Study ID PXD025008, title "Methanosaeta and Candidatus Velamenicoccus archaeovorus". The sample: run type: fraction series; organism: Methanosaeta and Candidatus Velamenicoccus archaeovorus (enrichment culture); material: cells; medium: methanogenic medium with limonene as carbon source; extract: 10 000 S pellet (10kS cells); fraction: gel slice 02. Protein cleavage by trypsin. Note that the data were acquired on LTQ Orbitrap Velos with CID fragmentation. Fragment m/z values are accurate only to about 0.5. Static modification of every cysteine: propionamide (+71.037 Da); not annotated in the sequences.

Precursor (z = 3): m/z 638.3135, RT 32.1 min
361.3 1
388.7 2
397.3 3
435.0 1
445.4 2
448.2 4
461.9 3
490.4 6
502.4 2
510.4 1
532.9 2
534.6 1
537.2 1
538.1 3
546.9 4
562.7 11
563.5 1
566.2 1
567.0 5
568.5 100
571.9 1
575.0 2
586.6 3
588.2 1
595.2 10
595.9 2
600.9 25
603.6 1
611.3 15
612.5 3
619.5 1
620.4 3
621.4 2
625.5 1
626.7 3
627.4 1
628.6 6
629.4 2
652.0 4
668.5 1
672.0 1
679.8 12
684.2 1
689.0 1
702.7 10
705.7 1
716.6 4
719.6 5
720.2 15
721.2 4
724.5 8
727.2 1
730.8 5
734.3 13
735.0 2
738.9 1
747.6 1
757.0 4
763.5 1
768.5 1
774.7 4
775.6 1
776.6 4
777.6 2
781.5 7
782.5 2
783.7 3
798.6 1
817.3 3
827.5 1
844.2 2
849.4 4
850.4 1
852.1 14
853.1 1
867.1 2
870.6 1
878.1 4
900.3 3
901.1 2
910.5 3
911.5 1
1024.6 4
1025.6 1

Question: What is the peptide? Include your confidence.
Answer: IPHQYHLNEGIYSGER [99%]

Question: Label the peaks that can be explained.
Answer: 448.2 y4, 502.4 b8^2, 567.0 b9^2, 568.5 y14^3, 600.9 y15^3, 611.3 y5, 612.5 y5 isotope, 652.0 b11^2, 719.6 y12^2, 724.5 y6, 776.6 b6, 777.6 b6 isotope, 781.5 y7, 782.5 y7 isotope, 852.1 y14^2, 910.5 y8, 911.5 y8 isotope, 1024.6 y9, 1025.6 y9 isotope

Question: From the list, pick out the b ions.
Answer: b6, b8, b9 and b11.

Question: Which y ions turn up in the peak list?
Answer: y4, y5, y6, y7, y8, y9, y12, y14 and y15.

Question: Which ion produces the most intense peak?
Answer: That peak, m/z 568.5, is y14^3: the last 14 residues (HQYHLNEGIYSGER), charge 3+.